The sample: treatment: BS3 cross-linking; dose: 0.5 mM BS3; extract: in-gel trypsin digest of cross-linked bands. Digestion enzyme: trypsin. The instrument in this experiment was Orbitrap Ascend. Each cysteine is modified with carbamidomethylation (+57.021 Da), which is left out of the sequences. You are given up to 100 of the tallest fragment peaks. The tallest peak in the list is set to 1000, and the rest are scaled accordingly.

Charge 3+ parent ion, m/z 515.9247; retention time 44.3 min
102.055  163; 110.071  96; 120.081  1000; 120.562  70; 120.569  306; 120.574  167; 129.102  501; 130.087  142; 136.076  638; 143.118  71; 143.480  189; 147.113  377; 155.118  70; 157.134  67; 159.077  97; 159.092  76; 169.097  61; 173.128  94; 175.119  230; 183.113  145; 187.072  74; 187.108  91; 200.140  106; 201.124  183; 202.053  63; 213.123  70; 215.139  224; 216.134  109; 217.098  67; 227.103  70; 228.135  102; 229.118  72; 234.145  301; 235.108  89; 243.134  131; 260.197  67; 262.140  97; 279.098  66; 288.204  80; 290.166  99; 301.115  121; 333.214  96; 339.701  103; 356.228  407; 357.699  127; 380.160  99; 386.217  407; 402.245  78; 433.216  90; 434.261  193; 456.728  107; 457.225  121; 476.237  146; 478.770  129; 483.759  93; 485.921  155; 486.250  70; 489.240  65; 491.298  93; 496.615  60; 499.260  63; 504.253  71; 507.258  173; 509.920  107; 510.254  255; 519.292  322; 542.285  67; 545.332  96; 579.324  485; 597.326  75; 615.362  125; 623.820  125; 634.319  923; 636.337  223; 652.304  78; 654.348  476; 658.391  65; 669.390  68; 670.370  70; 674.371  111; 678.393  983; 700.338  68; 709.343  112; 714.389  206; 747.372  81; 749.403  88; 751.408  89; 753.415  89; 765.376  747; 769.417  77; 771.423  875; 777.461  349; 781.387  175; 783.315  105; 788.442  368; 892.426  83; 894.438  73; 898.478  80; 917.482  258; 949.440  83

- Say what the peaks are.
  y1 +K	147.113
y2 +S	234.145
y3 +V	333.214
y4 +T	434.261
y5 +Y	597.326
y6 +G	654.348
y7 +E(-18.01)	765.376
y8²⁺ +F	456.728
y11²⁺ +LYD	652.304
y13²⁺ +GG	709.343
b4	356.228
b5 +Y	519.292
b6 +D	634.319
b7 +F	781.387
b8 +E(-18.01)	892.426
b9 +G	949.440
b13²⁺	700.338
y1-H2O	129.102
y1-NH3	130.087
y2-H2O	216.134
y5-H2O²⁺	290.166
y6-H2O	636.337
y7-H2O	747.372
y8-H2O	894.438
b2-NH3	169.097
a5	491.298
precursor-H2O³⁺	509.920
precursor-NH3³⁺	510.254
int TV-CO	173.128
int TV-H2O	183.113
int VS	187.108
int TV	201.124
int GGL	228.135
int YD	279.098
F immonium	120.081
Y immonium	136.076
y8²⁺+i	457.225

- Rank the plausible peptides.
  {"KGGLYDFE(-18.01)GYTVSK": "90%"}